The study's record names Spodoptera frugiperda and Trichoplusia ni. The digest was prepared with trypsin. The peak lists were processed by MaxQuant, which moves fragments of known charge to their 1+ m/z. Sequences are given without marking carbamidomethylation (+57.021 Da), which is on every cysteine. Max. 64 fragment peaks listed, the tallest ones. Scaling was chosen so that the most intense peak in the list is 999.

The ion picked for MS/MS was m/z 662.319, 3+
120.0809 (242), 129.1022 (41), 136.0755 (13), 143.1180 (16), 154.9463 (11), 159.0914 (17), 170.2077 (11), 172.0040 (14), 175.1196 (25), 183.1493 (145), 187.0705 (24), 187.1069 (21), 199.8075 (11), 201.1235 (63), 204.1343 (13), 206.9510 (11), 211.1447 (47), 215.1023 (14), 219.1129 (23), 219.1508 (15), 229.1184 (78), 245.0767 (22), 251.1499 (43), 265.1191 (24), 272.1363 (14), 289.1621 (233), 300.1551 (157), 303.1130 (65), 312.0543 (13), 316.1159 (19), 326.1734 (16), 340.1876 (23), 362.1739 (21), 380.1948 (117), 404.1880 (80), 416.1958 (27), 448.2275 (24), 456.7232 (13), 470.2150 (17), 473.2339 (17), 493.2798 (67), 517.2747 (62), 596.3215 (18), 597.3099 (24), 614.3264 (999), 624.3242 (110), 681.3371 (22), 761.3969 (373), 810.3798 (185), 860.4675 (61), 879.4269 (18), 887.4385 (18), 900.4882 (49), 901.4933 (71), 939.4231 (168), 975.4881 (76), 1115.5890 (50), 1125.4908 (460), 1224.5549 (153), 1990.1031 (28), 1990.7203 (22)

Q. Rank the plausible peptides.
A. LHELMGEEADVFPIDNR (confidence 99%)

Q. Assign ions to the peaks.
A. imm F = 120.0809, y_1 = 175.1196, int. PI-28 = 183.1493, int. GE = 187.0705, int. DV-28 = 187.1069, int. ID-28 = 201.1235, int. PI = 211.1447, int. DV = 215.1023, int. ID = 229.1184, b_2 = 251.1499, y_2-17 = 272.1363, y_2 = 289.1621, int. GEE = 316.1159, int. PID = 326.1734, int. DVF = 362.1739, b_3 = 380.1948, y_3 = 404.1880, b_8^2 = 470.2150, b_4 = 493.2798, y_4 = 517.2747, y_5-18 = 596.3215, y_5-17 = 597.3099, y_5 = 614.3264, b_5 = 624.3242, b_6 = 681.3371, y_6 = 761.3969, b_7 = 810.3798, y_7 = 860.4675, b_8 = 939.4231, y_8 = 975.4881, b_10 = 1125.4908, b_11 = 1224.5549